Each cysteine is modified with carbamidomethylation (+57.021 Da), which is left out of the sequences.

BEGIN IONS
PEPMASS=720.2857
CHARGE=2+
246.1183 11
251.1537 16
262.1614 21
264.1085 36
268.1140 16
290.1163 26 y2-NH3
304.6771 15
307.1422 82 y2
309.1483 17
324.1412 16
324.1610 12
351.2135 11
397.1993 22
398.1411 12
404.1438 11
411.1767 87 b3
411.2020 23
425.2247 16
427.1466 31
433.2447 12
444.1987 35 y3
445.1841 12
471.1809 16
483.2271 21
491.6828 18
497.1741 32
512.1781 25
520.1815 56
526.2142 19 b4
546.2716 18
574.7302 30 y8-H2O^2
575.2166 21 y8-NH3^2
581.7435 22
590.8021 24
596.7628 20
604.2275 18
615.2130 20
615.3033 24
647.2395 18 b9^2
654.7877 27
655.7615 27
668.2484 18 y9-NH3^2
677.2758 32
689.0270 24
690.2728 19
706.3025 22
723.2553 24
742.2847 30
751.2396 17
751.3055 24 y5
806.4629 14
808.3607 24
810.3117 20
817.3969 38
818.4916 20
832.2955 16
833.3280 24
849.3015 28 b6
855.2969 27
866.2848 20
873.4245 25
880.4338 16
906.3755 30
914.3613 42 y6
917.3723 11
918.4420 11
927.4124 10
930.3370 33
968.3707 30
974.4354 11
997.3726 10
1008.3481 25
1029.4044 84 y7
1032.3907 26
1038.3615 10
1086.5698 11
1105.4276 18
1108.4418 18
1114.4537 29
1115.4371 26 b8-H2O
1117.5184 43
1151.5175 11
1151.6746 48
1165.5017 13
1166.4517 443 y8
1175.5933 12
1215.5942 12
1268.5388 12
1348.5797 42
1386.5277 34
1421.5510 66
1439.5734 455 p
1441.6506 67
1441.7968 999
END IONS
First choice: SWHDYCFHCK
Confidence in the match: confident
Molecular formula: C64H82N18O17S2
Intensity explained: 34%
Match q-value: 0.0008
Order not shown by the fragments: S1-W2

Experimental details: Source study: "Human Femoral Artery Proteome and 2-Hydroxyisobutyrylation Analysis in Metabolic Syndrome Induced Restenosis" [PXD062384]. Sampled organism(s): Homo sapiens. The digestion used trypsin. The data come from timsTOF Pro. Where isotope peaks gave a fragment's charge, it was converted to its singly charged m/z.